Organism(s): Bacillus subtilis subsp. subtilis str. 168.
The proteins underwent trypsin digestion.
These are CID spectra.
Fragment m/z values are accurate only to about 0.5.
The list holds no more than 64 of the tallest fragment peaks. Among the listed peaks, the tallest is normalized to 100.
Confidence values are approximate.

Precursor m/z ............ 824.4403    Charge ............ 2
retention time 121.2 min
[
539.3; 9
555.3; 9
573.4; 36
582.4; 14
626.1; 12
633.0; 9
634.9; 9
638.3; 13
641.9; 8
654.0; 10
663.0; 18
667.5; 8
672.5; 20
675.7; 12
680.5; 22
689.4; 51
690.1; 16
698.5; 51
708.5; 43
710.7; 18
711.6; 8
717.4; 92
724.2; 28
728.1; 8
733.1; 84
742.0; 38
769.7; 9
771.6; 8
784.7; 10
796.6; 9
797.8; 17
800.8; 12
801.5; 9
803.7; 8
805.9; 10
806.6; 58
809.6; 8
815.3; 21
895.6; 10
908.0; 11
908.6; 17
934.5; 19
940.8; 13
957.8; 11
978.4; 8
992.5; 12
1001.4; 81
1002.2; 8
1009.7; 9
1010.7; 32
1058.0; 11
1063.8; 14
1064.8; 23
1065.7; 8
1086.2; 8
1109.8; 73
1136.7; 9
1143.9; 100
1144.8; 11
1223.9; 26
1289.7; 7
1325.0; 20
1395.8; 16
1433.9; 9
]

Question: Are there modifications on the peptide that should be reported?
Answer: No, none.

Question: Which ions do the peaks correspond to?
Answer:
mz,ion
539.3,y5
638.3,y6
698.5,b13++
717.4,y13++
742.0,b14++
796.6,b7
1010.7,b9
1109.8,b10
1136.7,y10
1223.9,b11
1325.0,b12
1395.8,b13
1433.9,y13

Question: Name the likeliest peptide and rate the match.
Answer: LTPSLFHTIVNTASF
Match probability: 99%